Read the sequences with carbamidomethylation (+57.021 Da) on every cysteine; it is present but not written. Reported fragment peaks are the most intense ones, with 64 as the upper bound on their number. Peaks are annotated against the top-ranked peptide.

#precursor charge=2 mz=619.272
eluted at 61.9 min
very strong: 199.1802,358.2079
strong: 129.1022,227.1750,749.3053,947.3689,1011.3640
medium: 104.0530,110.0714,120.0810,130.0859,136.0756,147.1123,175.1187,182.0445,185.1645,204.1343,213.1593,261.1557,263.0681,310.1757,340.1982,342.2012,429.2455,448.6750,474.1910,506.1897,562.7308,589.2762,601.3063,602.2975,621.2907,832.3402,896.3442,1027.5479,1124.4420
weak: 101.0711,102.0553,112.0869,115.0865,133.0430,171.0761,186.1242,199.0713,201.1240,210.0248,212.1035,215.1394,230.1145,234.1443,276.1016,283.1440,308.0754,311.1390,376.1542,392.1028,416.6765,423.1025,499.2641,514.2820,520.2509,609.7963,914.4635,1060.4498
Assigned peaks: {"104.0530": "imm(M)", "129.1022": "y1-H2O", "130.0859": "y1-NH3", "133.0430": "imm(C(cam))", "147.1123": "y1", "186.1242": "y2-H2O", "199.1802": "a2", "204.1343": "y2", "212.1035": "internal-PGG", "227.1750": "b2", "261.1557": "y3", "263.0681": "internal-DM[Oxidation]", "308.0754": "internal-M[Oxidation]C", "340.1982": "y4-H2O", "342.2012": "b3", "358.2079": "y4", "376.1542": "internal-LDM[Oxidation]", "392.1028": "internal-CCA", "416.6765": "y8-CH4SO^2+", "423.1025": "internal-DM[Oxidation]C", "429.2455": "y5", "448.6750": "y8^2+", "474.1910": "y9-CH4SO^2+", "506.1897": "y9^2+", "562.7308": "y10^2+", "589.2762": "y6", "749.3053": "y7", "832.3402": "y8-CH4SO", "896.3442": "y8", "947.3689": "y9-CH4SO", "1011.3640": "y9", "1060.4498": "y10-CH4SO", "1124.4420": "y10"}
Interpretation: ILDM[Oxidation]CCAPGGK [near certain]
Calculated monoisotopic mass: 1236.5301 Da; Measured neutral mass: 1236.529 Da; Order not fixed by the main ion series: none

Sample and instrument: The sample material stems from Homo sapiens. Proteins were cut into peptides with trypsin. The data were collected using HCD fragmentation.